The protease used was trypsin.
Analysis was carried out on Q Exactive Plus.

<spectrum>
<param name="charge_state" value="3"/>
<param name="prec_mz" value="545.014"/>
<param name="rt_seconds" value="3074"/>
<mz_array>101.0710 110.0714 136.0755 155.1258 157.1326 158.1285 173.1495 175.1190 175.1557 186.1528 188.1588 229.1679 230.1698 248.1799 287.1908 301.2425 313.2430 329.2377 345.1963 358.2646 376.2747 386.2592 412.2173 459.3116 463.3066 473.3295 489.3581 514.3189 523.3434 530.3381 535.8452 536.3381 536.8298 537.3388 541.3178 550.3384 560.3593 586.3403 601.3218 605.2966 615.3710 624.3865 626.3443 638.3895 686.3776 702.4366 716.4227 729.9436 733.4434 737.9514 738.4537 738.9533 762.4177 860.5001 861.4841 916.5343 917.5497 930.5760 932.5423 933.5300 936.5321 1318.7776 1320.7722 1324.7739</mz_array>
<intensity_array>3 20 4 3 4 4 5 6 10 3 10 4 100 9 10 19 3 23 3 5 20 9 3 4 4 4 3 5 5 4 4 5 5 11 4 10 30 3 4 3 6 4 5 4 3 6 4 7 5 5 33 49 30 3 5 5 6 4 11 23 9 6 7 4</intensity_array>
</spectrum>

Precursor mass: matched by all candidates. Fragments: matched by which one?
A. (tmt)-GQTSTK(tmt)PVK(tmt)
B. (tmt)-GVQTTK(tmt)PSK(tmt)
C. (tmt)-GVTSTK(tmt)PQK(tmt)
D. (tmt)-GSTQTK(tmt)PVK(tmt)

The peptide is (tmt)-GVQTTK(tmt)PSK(tmt) (B).

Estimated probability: 0.99
Fragment annotation: 101.0710 (Q immonium), 230.1698 (tag ion), 287.1908 (b1), 358.2646 (a2), 376.2747 (y1), 386.2592 (b2), 459.3116 (y4++), 463.3066 (y2), 514.3189 (b3), 537.3388 (b6++), 560.3593 (y3), 615.3710 (b4), 624.3865 (y7++)